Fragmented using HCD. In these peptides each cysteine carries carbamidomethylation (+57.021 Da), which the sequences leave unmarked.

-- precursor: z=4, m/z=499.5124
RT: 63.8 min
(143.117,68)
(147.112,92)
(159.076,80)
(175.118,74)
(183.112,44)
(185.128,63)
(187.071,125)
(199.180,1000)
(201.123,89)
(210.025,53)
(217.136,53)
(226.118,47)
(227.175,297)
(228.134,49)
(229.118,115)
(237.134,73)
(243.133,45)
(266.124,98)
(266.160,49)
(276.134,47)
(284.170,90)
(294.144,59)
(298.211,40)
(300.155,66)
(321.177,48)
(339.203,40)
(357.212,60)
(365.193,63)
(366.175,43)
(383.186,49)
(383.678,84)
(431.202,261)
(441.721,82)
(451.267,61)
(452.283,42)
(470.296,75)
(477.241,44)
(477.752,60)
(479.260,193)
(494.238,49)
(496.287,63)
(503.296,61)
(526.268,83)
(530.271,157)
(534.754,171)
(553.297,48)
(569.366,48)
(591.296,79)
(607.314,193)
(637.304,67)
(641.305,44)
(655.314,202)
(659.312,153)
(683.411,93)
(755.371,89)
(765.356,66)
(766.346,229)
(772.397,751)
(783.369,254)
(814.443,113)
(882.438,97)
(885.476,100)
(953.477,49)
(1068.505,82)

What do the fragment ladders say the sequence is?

The 4+ precursor at m/z 499.5124 corresponds to a neutral mass of 1994.020 Da.

y fragments, read from the C-terminus, starting with one water and one proton (19.018):
y1 147.112: +128.094 = K
y2 284.170: +137.058 = H
y4 526.268: +242.098 = a mass that would fit N + Q
y5 655.314: +129.046 = E
y6 783.369: +128.055 = Q
y7 882.438: +99.069 = V
y8 953.477: +71.039 = A
y9 1068.505: +115.028 = D
Gap between the last y ion and the whole peptide (MH+): 926.52 = a gap, left open

b series | from N-terminus | start H+ (1.007):
b2 229.118: +228.111 = a mass that would fit D + L/I, or E + V, or M + P
b3 357.212: +128.094 = K
b4 470.296: +113.084 = L/I
b5 569.366: +99.070 = V
b6 683.411: +114.045 = N
b7 814.443: +131.032 = M

Between the cleavages of b 814.443 and y 1068.505, by the precursor mass: 113.09 = L/I

Putting the steps together: [228.111]KLVNMLDAVQE[242.098]HK. This is not a full sequence. L is written for L/I.

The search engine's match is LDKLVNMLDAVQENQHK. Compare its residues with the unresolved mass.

LD accounts for the 228.111 gap (calc. 228.111).
NQ accounts for the 242.098 gap (calc. 242.102).
Calculated mass 1994.026 Da; observed 1994.020 Da.

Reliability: secure, 99%
Fragment matches: 783.369 (y6), 766.346 (y6-NH3), 655.314 (y5), 534.754 (y9 2+), 229.118 (b2), 814.443 (b7), 882.438 (y7), 683.411 (b6), 147.112 (y1), 284.170 (y2), 201.123 (a2), 383.678 (y6-NH3 2+), 526.268 (y4), 441.721 (y7 2+), 1068.505 (y9), 591.296 (y10 2+), 470.296 (b4), 637.304 (y5-H2O), 765.356 (y6-H2O), 300.155 (int LDA), 357.212 (b3), 953.477 (y8), 266.160 (y2-H2O), 383.186 (y6-H2O 2+), 569.366 (b5), 477.241 (y8 2+), 452.283 (b4-H2O), 339.203 (b3-H2O)